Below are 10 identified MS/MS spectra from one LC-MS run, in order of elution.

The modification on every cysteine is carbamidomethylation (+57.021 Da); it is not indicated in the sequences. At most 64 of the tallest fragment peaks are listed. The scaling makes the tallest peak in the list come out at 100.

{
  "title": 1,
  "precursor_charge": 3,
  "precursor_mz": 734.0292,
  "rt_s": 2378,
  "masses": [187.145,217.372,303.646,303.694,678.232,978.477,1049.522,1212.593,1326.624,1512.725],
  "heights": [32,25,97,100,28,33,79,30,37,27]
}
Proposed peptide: ITEGSTVSVNYASGSSDRIEK, highly likely, 90%
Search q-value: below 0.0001 | Protein match: Pur operon repressor (purR, A0AAX1K0C5)
Assignments: y9 = 978.477 | y10 = 1049.522 | y11 = 1212.593 | y12 = 1326.624 | y14 = 1512.725 | a2 = 187.145

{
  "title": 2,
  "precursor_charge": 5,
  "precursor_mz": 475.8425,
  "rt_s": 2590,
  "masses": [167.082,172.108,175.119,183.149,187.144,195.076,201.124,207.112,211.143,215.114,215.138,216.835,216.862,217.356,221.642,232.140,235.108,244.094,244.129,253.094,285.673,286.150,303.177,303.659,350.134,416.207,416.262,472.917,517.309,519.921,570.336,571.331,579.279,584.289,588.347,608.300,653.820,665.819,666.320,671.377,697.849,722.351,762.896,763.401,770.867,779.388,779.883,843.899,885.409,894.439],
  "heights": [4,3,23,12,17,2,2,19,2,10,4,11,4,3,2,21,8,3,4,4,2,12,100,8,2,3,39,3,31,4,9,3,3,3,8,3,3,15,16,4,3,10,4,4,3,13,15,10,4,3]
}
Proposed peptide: YADKTKEELHDINETATIAGR, almost certain, 99%
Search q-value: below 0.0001 | Protein match: Lysine--tRNA ligase (lysS, Q8DUW8)
Assignments: y1 = 175.119 | y2 = 232.140 | y3 = 303.177 | y4 = 416.262 | y5 = 517.309 | y6 = 588.347 | b2 = 235.108 | b3 = 350.134 | b5 = 579.279 | b10++ = 608.300 | b11++ = 665.819 | b12++ = 722.351 | b13++ = 779.388 | b13+++ = 519.921 | b14++ = 843.899 | b15++ = 894.439 | y2-NH3 = 215.114 | y3-NH3 = 286.150 | y6-H2O = 570.336 | y6-H2O++ = 285.673 | y7-H2O = 671.377 | b13-NH3++ = 770.867 | b15-H2O++ = 885.409 | a2 = 207.112 | int TI-CO = 187.144 | int TI = 215.138 | int NE = 244.094 | int DK = 244.129 | int HD = 253.094 | b11++ isotope = 666.320 | b13++ isotope = 779.883

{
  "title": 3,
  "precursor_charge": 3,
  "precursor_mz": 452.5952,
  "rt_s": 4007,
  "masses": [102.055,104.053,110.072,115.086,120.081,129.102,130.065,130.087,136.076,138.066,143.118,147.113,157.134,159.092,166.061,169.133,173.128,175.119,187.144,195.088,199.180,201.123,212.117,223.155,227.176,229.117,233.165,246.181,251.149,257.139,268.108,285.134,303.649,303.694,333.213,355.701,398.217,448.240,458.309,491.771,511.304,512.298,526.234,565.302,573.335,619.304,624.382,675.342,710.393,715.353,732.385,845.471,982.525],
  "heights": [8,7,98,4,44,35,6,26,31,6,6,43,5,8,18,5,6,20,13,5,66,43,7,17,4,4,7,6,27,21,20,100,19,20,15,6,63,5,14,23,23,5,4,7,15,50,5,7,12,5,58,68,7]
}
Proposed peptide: LIFHLLGNDSVK, almost certain, 99%
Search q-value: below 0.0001 | Protein match: Threonine synthase (IGS65_007990, A0AAX1K1Z2)
Assignments: y1 = 147.113 | y2 = 246.181 | y3 = 333.213 | y4 = 448.240 | y6 = 619.304 | y7 = 732.385 | y8 = 845.471 | y9 = 982.525 | y9++ = 491.771 | y10++ = 565.302 | b2 = 227.176 | b4 = 511.304 | b5 = 624.382 | y1-H2O = 129.102 | y1-NH3 = 130.087 | y7-NH3 = 715.353 | b5-H2O++ = 303.694 | a2 = 199.180 | int HL-CO = 223.155 | int HL = 251.149 | int FH-CO = 257.139 | int FH = 285.134 | int IFH = 398.217 | H immonium = 110.072 | F immonium = 120.081

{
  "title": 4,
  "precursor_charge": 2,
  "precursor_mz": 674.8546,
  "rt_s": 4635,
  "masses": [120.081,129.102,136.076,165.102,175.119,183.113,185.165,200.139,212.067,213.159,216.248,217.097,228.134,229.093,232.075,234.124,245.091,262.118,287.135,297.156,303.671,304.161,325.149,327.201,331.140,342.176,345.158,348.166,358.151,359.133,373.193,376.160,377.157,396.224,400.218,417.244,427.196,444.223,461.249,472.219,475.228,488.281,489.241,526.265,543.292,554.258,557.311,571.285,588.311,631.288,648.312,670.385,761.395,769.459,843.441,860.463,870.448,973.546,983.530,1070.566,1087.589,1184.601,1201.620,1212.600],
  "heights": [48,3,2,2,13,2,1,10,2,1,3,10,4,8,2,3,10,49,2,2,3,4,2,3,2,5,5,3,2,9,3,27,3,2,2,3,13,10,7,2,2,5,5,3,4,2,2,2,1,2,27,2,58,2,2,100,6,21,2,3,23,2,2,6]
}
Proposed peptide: FNNIVICAIER, almost certain, 99%
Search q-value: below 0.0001 | Protein match: Trk system potassium uptake protein TrkA (trkA, A0AAX1K2F9)
Assignments: y1 = 175.119 | y2 = 304.161 | y3 = 417.244 | y4 = 488.281 | y5 = 648.312 | y6 = 761.395 | y7 = 860.463 | y8 = 973.546 | y9 = 1087.589 | b2 = 262.118 | b3 = 376.160 | b4 = 489.241 | b5 = 588.311 | y2-NH3 = 287.135 | y3-NH3 = 400.218 | y5-NH3 = 631.288 | y7-NH3 = 843.441 | y9-NH3 = 1070.566 | y10-NH3 = 1184.601 | b2-NH3 = 245.091 | b3-H2O = 358.151 | b3-NH3 = 359.133 | b4-NH3 = 472.219 | b5-NH3 = 571.285 | a2 = 234.124 | a3 = 348.166 | a4 = 461.249 | int IV-CO = 185.165 | int NI-CO = 200.139 | int IV = 213.159 | int NI = 228.134 | int NN = 229.093 | int CA = 232.075 | int NIV = 327.201 | int NNI = 342.176 | int ICA = 345.158 | int VICA = 444.223 | F immonium = 120.081

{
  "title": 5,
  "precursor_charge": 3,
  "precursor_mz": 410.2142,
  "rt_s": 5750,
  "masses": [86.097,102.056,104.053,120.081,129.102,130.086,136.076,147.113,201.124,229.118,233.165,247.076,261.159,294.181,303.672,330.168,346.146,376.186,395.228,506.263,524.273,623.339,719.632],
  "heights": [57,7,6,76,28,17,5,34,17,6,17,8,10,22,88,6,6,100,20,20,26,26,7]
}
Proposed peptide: FLDMVVETFK, almost certain, 99%
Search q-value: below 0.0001 | Protein match: NAD-dependent succinate-semialdehyde dehydrogenase (IGS65_007430, A0AAX1K196)
Assignments: y1 = 147.113 | y2 = 294.181 | y3 = 395.228 | y4 = 524.273 | y5 = 623.339 | b2 = 261.159 | b3 = 376.186 | y1-H2O = 129.102 | y1-NH3 = 130.086 | y4-H2O = 506.263 | a2 = 233.165 | int LD-CO = 201.124 | int LD = 229.118 | int DM = 247.076 | int VET = 330.168 | int DMV = 346.146 | L/I immonium = 86.097 | E immonium = 102.056 | M immonium = 104.053 | F immonium = 120.081

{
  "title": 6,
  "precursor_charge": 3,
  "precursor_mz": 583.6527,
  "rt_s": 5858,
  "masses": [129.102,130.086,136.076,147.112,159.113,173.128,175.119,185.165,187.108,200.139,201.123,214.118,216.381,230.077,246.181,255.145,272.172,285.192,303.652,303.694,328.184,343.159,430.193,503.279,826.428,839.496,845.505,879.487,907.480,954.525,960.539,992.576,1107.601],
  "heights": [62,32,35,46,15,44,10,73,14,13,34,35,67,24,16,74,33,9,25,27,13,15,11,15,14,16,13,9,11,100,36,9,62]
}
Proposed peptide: VSLDNLFDTLKAGEVK, highly likely, 90%
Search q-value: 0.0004 | Protein match: Translation initiation factor IF-2 (infB, Q8DVP9)
Assignments: y1 = 147.112 | y2 = 246.181 | y5 = 503.279 | y8 = 845.505 | y9 = 960.539 | y10 = 1107.601 | b2 = 187.108 | y1-H2O = 129.102 | y1-NH3 = 130.086 | a2 = 159.113 | int LDN = 343.159 | int SLDN = 430.193

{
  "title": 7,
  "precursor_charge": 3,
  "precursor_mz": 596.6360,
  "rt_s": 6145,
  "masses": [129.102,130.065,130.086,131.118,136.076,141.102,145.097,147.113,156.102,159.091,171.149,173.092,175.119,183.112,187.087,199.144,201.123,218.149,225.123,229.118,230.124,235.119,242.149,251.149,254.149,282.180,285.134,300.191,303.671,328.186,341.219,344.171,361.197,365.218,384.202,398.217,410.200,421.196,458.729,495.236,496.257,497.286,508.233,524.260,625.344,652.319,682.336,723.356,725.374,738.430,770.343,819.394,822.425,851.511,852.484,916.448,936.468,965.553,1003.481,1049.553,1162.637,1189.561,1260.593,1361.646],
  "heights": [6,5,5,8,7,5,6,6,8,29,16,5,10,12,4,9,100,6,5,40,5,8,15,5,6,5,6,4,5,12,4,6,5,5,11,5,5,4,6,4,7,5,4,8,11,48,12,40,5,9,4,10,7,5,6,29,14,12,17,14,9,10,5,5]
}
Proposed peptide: DIVVTAWSPHWMFAK, almost certain, 99%
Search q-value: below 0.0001 | Protein match: ABC transporter permease/substrate binding protein (IGS65_002940, A0AAX1K4T5)
Assignments: y1 = 147.113 | y2 = 218.149 | y3 = 365.218 | y3++ = 183.112 | y4 = 496.257 | y5 = 682.336 | y6 = 819.394 | y6++ = 410.200 | y7 = 916.448 | y7++ = 458.729 | y8 = 1003.481 | y9 = 1189.561 | y10 = 1260.593 | y11 = 1361.646 | b2 = 229.118 | b3 = 328.186 | y1-H2O = 129.102 | y1-NH3 = 130.086 | a2 = 201.123 | a3 = 300.191 | int TA-CO = 145.097 | int VV-CO = 171.149 | int TA = 173.092 | int VV = 199.144 | int PH = 235.119 | int PHW = 421.196 | int WSPH = 508.233 | int PHWMFA = 770.343 | W immonium = 159.091
Further peaks fit a co-eluting peptide: IQVFHLLNVAGAYWR/3 at m/z 596.33, with y1 = 175.119 | b2 = 242.149 | b3 = 341.219 | y2 = 361.197 | y3 = 524.260 | b5 = 625.344 | y5 = 652.319 | y6 = 723.356 | b6 = 738.430 | y7 = 822.425 | b7 = 851.511 | y8 = 936.468 | b8 = 965.553 | y9 = 1049.553 | y10 = 1162.637

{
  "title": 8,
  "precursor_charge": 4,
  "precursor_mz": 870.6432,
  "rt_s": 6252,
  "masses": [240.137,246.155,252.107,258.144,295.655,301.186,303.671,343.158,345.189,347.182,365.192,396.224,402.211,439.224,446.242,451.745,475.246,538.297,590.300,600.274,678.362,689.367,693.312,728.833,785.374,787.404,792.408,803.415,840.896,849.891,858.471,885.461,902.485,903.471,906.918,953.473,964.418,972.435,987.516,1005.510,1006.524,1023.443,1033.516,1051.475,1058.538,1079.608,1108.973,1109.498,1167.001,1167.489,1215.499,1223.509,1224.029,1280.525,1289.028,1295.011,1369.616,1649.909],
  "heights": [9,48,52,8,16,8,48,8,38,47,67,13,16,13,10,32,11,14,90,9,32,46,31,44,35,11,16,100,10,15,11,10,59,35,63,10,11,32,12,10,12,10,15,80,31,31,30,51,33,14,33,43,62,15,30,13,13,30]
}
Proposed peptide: HNLPQVNVMNDDGTMNELAGEFAGMDRFEAR selected as M+1, highly likely, 90%
Assignments: y2 = 246.155 | y5 = 678.362 | y10++ = 600.274 | y12++ = 693.312 | y13++ = 728.833 | y14++ = 785.374 | y15++ = 849.891 | y16++ = 906.918 | y17++ = 972.435 | y19++ = 1051.475 | y20++ = 1108.973 | y22++ = 1223.509 | y23++ = 1289.028 | b2 = 252.107 | b3 = 365.192 | b5 = 590.300 | b5++ = 295.655 | b6 = 689.367 | b6++ = 345.189 | b7 = 803.415 | b7++ = 402.211 | b8 = 902.485 | b8++ = 451.745 | b9 = 1033.516 | y8-NH3 = 964.418 | y15-H2O++ = 840.896 | y23-NH3++ = 1280.525 | b3-H2O = 347.182 | b8-NH3 = 885.461 | int PQVNV = 538.297

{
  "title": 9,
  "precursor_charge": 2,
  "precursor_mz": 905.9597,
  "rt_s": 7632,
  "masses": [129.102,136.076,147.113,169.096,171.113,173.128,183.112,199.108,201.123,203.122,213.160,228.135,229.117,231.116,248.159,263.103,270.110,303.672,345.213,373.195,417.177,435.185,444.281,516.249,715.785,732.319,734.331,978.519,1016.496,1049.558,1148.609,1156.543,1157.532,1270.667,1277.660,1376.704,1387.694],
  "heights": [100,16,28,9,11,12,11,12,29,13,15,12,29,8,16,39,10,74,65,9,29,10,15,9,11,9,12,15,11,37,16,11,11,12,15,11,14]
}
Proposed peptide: FDATVEVAYNLNIDVK, highly likely, 90%
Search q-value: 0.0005 | Protein match: Large ribosomal subunit protein uL1 (rplA, Q8DSY0)
Assignments: y1 = 147.113 | y8 = 978.519 | y9 = 1049.558 | y10 = 1148.609 | y11 = 1277.660 | b2 = 263.103 | b4 = 435.185 | y1-H2O = 129.102 | b4-H2O = 417.177 | b5-H2O = 516.249 | Y immonium = 136.076

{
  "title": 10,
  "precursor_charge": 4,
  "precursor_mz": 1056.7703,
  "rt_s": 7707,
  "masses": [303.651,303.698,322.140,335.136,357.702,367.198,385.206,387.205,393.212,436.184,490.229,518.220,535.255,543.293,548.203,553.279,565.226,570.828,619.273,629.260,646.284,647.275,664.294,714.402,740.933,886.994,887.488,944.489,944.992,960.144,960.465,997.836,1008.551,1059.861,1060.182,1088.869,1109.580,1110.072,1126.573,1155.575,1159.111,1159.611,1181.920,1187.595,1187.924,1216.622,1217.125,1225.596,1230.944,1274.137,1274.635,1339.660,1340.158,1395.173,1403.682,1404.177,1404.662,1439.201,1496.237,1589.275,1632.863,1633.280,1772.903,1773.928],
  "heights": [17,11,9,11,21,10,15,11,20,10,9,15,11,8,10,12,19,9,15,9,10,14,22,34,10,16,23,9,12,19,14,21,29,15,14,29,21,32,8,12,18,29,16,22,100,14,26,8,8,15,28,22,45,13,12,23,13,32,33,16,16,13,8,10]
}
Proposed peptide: VTGYNEPSLSWLAQMDDVSDKDYEGALVIVVDTANRPR, highly likely, 90%
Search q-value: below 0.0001 | Protein match: Probable bifunctional oligoribonuclease and PAP phosphatase NrnA (nrnA, Q8DTN6)
Assignments: y6 = 714.402 | y6++ = 357.702 | y10++ = 570.828 | y14++ = 740.933 | y16++ = 886.994 | y17++ = 944.489 | y18++ = 1008.551 | y20++ = 1109.580 | y21++ = 1159.111 | y22++ = 1216.622 | y23++ = 1274.137 | y24++ = 1339.660 | y25++ = 1403.682 | y26++ = 1439.201 | y32+++ = 1187.595 | b5 = 535.255 | b6 = 664.294 | y25-NH3++ = 1395.173 | b5-NH3 = 518.220 | b6-H2O = 646.284 | b6-NH3 = 647.275 | int TGY = 322.140 | int GYN = 335.136 | int PSLS = 385.206 | int LSW = 387.205 | int TGYN = 436.184 | y16++ isotope = 887.488 | y17++ isotope = 944.992 | y20++ isotope = 1110.072 | y21++ isotope = 1159.611 | y22++ isotope = 1217.125 | y23++ isotope = 1274.635 | y24++ isotope = 1340.158 | y25++ isotope = 1404.177

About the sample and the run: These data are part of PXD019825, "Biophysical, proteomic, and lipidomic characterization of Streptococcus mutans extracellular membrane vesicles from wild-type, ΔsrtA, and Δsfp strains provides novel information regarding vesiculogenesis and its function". Species: Streptococcus mutans serotype C. Conditions of this sample: material: cytoplasmic membrane; medium: Terleckyj defined medium; genotype: wild type. Proteolysis: trypsin. Which instrument? Q Exactive HF.